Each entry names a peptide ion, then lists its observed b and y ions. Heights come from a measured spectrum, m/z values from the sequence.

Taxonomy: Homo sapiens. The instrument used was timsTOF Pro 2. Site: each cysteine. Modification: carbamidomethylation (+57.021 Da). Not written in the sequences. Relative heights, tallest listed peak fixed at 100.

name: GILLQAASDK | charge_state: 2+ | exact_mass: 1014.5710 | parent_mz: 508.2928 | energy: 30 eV
m/z,Intensity,ion
262.140,23,y2
284.197,52,b3
349.172,25,y3
420.209,10,y4
491.246,68,y5
619.305,100,y6
732.389,39,y7
845.473,32,y8

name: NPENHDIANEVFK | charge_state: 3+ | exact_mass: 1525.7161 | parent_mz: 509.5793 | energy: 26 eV
m/z,Intensity,ion
294.181,31,y2
354.141,100,b6++
393.250,17,y3
522.292,44,y4
636.335,54,y5
658.318,90,y11++
706.844,69,y12++
707.274,37,b6
707.372,100,y6
820.456,51,y7
891.396,31,b8

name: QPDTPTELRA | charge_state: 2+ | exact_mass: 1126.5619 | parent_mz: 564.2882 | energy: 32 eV
m/z,Intensity,ion
359.240,48,y3
442.193,40,b4
488.283,78,y4
589.330,56,y5
686.383,100,y6
769.336,46,b7
787.431,27,y7
902.458,26,y8
999.511,13,y9

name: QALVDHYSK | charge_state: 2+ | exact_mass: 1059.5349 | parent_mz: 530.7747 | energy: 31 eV
m/z,Intensity,ion
313.187,18,b3
397.208,58,y3
534.267,100,y4
649.294,62,y5
748.362,35,y6
861.446,72,y7
932.484,18,y8

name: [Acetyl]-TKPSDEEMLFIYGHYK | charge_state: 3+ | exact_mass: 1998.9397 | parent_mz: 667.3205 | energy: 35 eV
m/z,Intensity,ion
272.160,56,b2
310.176,32,y2
390.706,35,y6++
447.235,35,y3
456.245,17,b4
464.240,31,y7++
504.257,68,y4
520.782,20,y8++
537.245,19,b9++
571.272,16,b5
650.823,33,y10++
667.320,40,y5
667.321,42,b11++
700.315,33,b6
772.858,29,y12++
780.404,100,y6
816.374,17,y13++
829.357,48,b7
864.901,63,y14++
927.424,32,b15++
927.472,31,y7
960.398,29,b8
1040.556,26,y8
1171.597,16,y9

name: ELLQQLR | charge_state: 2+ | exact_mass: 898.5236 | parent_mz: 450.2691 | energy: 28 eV
m/z,Intensity,ion
243.134,20,b2
288.203,10,y2
416.262,43,y3
544.320,100,y4
657.404,59,y5
770.488,9,y6

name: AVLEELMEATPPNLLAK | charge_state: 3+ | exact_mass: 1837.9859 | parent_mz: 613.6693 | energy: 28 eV
m/z,Intensity,ion
284.197,54,b3
376.737,54,y7++
413.239,78,b4
427.261,100,y8++
558.361,39,y5
752.466,47,y7
924.551,11,y9
986.486,29,b9

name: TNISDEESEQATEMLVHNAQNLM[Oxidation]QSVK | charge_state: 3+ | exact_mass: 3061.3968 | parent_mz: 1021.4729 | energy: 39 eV
m/z,Intensity,ion
216.098,72,b2
329.182,100,b3
333.213,64,y3
416.214,57,b4
531.241,17,b5
643.320,58,y11++
660.284,56,b6
721.391,50,y6
789.326,17,b7
814.916,64,y14++
835.434,32,y7
876.358,51,b8
879.437,36,y15++
957.923,50,b17++
965.480,15,y17++
1005.401,14,b9
1029.509,86,y18++
1094.030,32,y19++
1133.459,65,b10
1137.546,58,y20++
1266.589,35,y22++
1367.618,49,y24++

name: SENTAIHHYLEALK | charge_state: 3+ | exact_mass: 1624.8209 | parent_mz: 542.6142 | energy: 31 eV
m/z,Intensity,ion
217.082,18,b2
260.197,47,y2
331.125,33,b3
331.234,18,y3
377.180,26,b7++
432.173,12,b4
437.245,33,y7++
460.277,34,y4
503.210,11,b5
505.775,100,y8++
527.241,28,b9++
562.317,51,y9++
573.361,26,y5
597.835,25,y10++
648.304,5,b11++
648.359,34,y11++
683.823,27,b12++
705.380,65,y12++
736.424,15,y6
769.902,24,y13++
873.483,21,y7
1010.542,10,y8
1123.626,19,y9
1194.663,24,y10

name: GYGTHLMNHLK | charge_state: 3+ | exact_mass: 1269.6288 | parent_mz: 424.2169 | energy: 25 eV
m/z,Intensity,ion
260.197,24,y2
446.745,56,y7++
497.269,43,y8++
506.227,39,b9++
511.299,29,y4
516.220,16,b5
525.779,100,y9++
607.311,37,y10++
629.304,20,b6
642.339,9,y5
755.423,35,y6

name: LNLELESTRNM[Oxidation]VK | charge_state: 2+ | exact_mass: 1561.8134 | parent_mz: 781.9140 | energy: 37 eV
m/z,Intensity,ion
228.134,93,b2
341.218,100,b3
470.261,60,b4
1093.567,60,y9
1222.610,51,y10
1335.694,15,y11

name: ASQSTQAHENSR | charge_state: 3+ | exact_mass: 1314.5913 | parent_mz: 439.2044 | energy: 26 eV
m/z,Intensity,ion
471.723,100,y8++
505.237,31,y4
515.239,35,y9++
571.247,65,b11++
579.268,87,y10++
642.295,74,y5
713.333,54,y6
841.391,62,y7
942.439,34,y8